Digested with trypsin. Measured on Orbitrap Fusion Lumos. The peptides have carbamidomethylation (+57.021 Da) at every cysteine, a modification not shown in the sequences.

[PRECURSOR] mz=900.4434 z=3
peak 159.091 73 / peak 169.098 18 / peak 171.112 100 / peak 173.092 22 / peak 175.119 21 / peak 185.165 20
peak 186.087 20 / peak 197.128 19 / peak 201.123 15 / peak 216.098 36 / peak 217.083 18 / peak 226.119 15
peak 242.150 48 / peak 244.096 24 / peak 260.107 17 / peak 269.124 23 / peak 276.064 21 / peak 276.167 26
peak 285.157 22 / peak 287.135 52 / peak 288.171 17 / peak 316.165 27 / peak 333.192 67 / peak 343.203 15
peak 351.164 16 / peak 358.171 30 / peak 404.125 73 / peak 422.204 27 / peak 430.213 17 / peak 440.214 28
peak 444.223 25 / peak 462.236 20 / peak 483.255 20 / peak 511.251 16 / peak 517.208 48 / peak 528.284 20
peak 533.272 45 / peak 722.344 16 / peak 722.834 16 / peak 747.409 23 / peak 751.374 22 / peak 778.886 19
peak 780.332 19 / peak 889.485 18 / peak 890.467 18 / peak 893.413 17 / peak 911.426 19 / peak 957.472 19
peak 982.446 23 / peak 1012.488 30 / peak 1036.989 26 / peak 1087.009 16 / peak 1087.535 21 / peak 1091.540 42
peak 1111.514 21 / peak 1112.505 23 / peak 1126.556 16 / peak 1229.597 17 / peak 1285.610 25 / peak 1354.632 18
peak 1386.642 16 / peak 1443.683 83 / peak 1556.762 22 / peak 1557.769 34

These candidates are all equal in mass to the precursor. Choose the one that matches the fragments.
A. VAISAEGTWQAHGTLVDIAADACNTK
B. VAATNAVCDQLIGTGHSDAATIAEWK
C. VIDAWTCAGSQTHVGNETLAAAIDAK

VAATNAVCDQLIGTGHSDAATIAEWK (B). Matches among the b and y ions: 1 for A, 18 for B and 0 for C.

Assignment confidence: 0.99
Annotation: 171.112: b2, 1443.683: y14, 159.091: W immonium, 404.125: CDQ internal, 333.192: y2, 287.135: ATN internal, 242.150: b3, 517.208: CDQL internal, 533.272: y4, 1091.540: y10, 216.098: TN internal, 1557.769: y15 iso1, 358.171: AATN internal, 440.214: b5-NH3, 316.165: y2-NH3, 1036.989: y19^2, 1285.610: y12, 444.223: y3-H2O, 269.124: ATN-H2O internal, 747.409: y6, 285.157: NAV internal, 173.092: AT internal, 1556.762: y15, 276.064: CD internal, 528.284: b6, 186.087: NA internal, 462.236: y3, 778.886: y15^2, 889.485: y8, 890.467: y17-H2O^2, 1229.597: y23^2, 260.107: VC internal, 511.251: b6-NH3, 1386.642: y13, 722.344: y14^2, 343.203: b4